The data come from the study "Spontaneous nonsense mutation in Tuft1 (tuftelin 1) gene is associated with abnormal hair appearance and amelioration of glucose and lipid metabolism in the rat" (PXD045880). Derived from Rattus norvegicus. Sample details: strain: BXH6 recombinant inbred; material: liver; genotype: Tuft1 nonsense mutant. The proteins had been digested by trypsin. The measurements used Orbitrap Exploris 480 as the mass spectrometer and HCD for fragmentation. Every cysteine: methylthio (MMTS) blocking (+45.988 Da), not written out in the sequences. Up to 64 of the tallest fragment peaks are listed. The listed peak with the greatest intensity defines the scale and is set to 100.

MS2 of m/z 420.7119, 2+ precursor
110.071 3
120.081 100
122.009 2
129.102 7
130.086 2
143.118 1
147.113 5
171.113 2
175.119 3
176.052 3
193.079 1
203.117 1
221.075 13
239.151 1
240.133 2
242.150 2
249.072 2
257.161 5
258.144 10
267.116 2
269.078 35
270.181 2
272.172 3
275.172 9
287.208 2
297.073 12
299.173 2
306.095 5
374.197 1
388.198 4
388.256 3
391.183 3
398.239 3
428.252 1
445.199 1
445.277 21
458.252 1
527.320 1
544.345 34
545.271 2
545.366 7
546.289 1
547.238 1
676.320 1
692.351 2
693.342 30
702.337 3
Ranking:
- FCVGLQK (0.99)
Calculated mass: 839.4034 Da | Precursor mass error: +7.0 ppm | Intensity explained: 83% | Bonds covered: 6 of 6 | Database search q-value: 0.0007 | Taxon: Rattus norvegicus | Measured neutral mass: 839.409 Da
Annotated peaks: 147.11 = y1 | 275.17 = y2 | 388.26 = y3 | 445.28 = y4 | 544.35 = y5 | 693.34 = y6 | 297.07 = b2 | 129.10 = y1-18 | 130.09 = y1-17 | 257.16 = y2-18 | 258.14 = y2-17 | 428.25 = y4-17 | 527.32 = y5-17 | 676.32 = y6-17 | 269.08 = a2 | 143.12 = internal GL-28 | 171.11 = internal GL | 242.15 = internal LQ | 249.07 = internal CV | 270.18 = internal VGL | 299.17 = internal GLQ | 306.10 = internal CVG | 398.24 = internal VGLQ | 120.08 = F immonium